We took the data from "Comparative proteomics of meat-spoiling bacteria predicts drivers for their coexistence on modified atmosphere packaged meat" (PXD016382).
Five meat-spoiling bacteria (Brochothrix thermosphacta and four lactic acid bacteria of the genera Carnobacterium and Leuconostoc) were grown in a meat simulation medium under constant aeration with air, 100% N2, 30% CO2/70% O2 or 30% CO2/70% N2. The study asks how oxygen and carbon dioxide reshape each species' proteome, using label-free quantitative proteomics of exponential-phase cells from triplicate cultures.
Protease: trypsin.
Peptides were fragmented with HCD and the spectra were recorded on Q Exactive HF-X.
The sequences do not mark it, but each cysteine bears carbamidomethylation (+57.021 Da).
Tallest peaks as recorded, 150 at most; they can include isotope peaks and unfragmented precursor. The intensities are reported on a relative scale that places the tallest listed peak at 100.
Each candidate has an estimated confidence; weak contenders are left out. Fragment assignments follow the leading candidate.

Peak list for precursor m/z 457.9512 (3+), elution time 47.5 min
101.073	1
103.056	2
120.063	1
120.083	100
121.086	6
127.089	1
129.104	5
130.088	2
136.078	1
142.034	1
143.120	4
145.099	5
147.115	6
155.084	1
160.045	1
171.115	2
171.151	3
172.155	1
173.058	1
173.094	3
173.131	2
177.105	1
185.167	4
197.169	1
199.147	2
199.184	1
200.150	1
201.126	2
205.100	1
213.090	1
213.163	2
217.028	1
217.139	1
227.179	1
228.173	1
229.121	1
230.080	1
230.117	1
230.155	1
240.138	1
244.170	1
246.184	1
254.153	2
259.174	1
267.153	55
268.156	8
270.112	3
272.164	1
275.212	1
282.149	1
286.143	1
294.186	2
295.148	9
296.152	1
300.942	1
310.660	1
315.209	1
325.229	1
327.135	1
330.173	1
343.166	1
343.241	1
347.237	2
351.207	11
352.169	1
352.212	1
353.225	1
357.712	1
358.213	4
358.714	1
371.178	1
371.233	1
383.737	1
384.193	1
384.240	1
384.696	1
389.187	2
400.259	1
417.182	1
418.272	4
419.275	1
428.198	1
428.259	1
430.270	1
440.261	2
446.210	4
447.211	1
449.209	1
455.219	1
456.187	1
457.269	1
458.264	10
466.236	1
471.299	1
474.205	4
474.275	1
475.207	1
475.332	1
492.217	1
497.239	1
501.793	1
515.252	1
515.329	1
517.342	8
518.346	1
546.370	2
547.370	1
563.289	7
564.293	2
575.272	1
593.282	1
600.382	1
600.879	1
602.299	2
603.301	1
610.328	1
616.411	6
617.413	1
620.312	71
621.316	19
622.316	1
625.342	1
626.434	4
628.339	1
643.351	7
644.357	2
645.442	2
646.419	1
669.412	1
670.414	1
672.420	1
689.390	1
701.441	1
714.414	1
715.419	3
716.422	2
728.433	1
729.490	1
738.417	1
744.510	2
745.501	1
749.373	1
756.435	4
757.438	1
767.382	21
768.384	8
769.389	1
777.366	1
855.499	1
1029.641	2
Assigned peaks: 147.115 y1, 246.184 y2, 347.237 y3, 418.272 y4, 517.342 y5, 259.174 y5 2+, 616.411 y6, 729.490 y7, 230.155 b2, 358.213 b4, 471.299 b5, 643.351 b7, 756.435 b8, 855.499 b9, 428.259 b9 2+, 129.104 y1-H2O, 130.088 y1-NH3, 228.173 y2-H2O, 400.259 y4-H2O, 201.126 y4-NH3 2+, 625.342 b7-H2O, 419.275 y4 M+1, 518.346 y5 M+1, 617.413 y6 M+1, 644.357 b7 M+1, 757.438 b8 M+1
Peptide call: KTAGIGDIVVATVK, probability 0.90
Modified residues: none | Molecular formula: C61H110N16O19 | Calculated mass: 1370.8133 Da | Mass error: +13.4 ppm | Matched intensity: 12% | Protein match: Large ribosomal subunit protein uL14 (rplNA, A0A1D2JVB3) | Organism: Brochothrix thermosphacta | Residues whose order the peaks leave open: K1-T2, A3-G4, G6-D7
Another precursor seems to contribute: FFGPDGFK/2 at m/z 457.73, with 294.186 y2, 295.148 b2, 351.207 y3, 352.169 b3, 466.236 y4, 563.289 y5, 620.312 y6, 767.382 y7